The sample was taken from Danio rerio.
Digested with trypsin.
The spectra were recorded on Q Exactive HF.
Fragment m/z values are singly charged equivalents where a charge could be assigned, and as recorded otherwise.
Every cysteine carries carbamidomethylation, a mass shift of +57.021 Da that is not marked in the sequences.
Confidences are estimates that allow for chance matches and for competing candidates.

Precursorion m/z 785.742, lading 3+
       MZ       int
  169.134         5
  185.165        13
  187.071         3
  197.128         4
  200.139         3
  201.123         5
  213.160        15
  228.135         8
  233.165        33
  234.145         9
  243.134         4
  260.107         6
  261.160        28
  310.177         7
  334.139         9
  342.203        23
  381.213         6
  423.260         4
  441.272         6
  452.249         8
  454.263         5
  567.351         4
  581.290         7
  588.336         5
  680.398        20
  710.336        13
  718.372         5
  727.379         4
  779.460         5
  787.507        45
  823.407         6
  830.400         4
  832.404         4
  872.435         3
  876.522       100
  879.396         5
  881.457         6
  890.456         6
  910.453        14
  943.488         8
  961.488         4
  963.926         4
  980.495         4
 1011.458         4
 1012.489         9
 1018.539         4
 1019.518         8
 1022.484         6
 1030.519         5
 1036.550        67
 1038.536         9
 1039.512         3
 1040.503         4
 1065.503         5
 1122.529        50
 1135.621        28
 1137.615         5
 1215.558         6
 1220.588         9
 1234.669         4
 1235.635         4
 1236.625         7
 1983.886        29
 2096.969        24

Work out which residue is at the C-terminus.
Lysine, i.e. K.

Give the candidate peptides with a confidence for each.
VLEVFGSGTACVVCPVGSLLYK
Confidence: very strong, 99%

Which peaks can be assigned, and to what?
169.134: int. PV-28
185.165: a2
197.128: int. PV
201.123: int. SL
213.160: b2
243.134: int. LE
260.107: int. CV
310.177: y2
342.203: b3
423.260: y3
441.272: b4
454.263: int. PVGSL
567.351: int. PVGSLL
588.336: b5
680.398: y6
779.460: y7
872.435: b9-18
876.522: y8
890.456: b9
943.488: b10-18
961.488: b10
1018.539: y9-18
1019.518: y9-17
1036.550: y9
1135.621: y10
1220.588: b12
1234.669: y11

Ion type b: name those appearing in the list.
b2, b3, b4, b5, b9, b10 and b12.

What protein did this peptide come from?
Branched-chain-amino-acid aminotransferase, mitochondrial isoform X1 (bcat2, A0AC58ILX1), residues 426 to 447.

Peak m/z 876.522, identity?
The peak at m/z 876.522 comes from y8, that is, the last 8 residues (PVGSLLYK), charge 1+.

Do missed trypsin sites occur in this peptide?
It has none.